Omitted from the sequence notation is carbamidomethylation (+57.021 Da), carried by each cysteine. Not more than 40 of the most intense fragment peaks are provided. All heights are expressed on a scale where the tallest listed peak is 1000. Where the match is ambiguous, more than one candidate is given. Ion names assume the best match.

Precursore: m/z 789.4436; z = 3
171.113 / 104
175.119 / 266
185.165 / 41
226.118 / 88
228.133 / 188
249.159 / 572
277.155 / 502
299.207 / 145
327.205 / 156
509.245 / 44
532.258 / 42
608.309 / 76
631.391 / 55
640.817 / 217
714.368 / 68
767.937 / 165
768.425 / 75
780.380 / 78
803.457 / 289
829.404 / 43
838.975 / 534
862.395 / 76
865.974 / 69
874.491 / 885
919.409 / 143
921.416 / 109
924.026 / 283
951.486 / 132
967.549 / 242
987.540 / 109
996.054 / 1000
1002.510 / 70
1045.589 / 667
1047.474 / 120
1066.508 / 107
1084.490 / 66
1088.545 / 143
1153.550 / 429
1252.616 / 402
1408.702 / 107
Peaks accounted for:
ion	m/z
y1	175.119
y13^2	767.937
y14^2	803.457
y15^2	838.975
y16^2	874.491
y17^2	924.026
y18^2	967.549
y19^2	996.054
y20^2	1045.589
b2	277.155
y16-NH3^2	865.974
y19-NH3^2	987.540
a2	249.159
Match: YLVGSVAAACLHQATRPVVVVR
P(correct): 90%
Mods: only the fixed ones | Chemical formula: C105H176N32O28S | Precursor mass error: +1.6 ppm | Matched intensity: 63% | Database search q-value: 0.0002 | Measured neutral mass: 2365.309 Da | Order not shown by the fragments: Y1-L2, C10-V21
Probable co-eluting peptide: AVGVVSDTELVNGYR (2+, m/z 789.91): b2 171.113, b3 228.133, b4 327.205, y4 509.245, y8 951.486, y10 1153.550, y11 1252.616, y13 1408.702

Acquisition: The biological source of the sample is Frankia alni ACN14a. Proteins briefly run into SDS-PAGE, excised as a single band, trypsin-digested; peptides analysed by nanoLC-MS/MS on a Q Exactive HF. Sample details: strain: ACN14a. enzyme=trypsin.